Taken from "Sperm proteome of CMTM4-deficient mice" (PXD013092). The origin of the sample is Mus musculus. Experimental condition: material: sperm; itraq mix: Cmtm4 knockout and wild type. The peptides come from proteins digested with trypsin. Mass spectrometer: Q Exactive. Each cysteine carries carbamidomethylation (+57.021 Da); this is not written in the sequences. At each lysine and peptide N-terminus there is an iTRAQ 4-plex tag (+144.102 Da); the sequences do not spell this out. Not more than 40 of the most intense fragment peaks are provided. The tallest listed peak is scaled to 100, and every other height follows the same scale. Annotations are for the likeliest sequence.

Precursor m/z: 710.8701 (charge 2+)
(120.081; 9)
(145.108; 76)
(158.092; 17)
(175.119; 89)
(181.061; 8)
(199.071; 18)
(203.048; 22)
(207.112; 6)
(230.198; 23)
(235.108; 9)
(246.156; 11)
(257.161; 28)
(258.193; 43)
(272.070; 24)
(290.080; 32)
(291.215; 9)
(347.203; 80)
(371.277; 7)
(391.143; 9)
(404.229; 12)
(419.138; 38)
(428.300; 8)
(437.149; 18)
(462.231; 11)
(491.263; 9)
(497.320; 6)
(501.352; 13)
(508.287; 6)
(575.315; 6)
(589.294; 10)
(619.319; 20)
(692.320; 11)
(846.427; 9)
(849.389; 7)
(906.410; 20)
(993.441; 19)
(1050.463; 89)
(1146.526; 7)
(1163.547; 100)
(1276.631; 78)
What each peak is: 1163.55: y11+, 175.12: y1+, 1050.46: y10+, 347.20: y3+, 145.11: cleaved tag, 258.19: b1+, 230.20: a1+, 906.41: y8+, 993.44: y9+, 158.09: y1-NH3+, 462.23: y4+, 246.16: y2+, 846.43: b7+, 428.30: b3+, 371.28: b2+, 849.39: y7+, 1146.53: y11-NH3+, 575.32: y5+, 497.32: b4-H2O+
Best candidate: IIGSGCNLDTAR 99%
Mods: only the fixed ones
Formula: C55[13C]3H101N18[15N]O20S
Calculated monoisotopic mass: 1419.7262 Da
Error: -0.4 ppm
Cleavages seen: 10 of 11
Protein match: L-lactate dehydrogenase (Ldhal6b, Q8BVP2)
Protein positions: 208-219
Organism: Mus musculus